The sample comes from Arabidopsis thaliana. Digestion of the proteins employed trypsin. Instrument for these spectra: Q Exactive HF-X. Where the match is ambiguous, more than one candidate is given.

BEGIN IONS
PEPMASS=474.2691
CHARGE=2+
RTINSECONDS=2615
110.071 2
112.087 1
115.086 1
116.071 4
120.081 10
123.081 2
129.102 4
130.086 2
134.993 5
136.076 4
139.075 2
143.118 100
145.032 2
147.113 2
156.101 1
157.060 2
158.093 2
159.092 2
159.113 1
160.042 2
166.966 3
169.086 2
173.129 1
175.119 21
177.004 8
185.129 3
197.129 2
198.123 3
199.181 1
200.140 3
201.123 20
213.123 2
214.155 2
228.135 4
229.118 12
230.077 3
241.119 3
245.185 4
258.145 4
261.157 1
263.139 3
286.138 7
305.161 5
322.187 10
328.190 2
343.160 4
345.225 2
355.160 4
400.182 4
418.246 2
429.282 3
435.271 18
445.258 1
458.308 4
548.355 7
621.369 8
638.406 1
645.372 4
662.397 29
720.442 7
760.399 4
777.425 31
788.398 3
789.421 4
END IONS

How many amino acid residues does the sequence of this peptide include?
7 residues long.

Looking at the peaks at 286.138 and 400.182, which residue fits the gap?
Here the gap is 114.044, a match for asparagine (N) with its residue mass of 114.043.

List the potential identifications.
1. [+57.0215]-LDNILFR (prob. 0.90)

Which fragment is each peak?
immonium R-17 at 112.087 | immonium F at 120.081 | a1 at 143.118 | y1-17 at 158.093 | y1 at 175.119 | internal NI-28 at 200.140 | internal NI at 228.135 | internal DN at 230.077 | a2 at 258.145 | internal LF at 261.157 | b2 at 286.138 | y2-17 at 305.161 | y2 at 322.187 | internal DNI at 343.160 | b3 at 400.182 | y3-17 at 418.246 | y3 at 435.271 | y4 at 548.355 | y5-17 at 645.372 | y5 at 662.397 | y6-17 at 760.399 | y6 at 777.425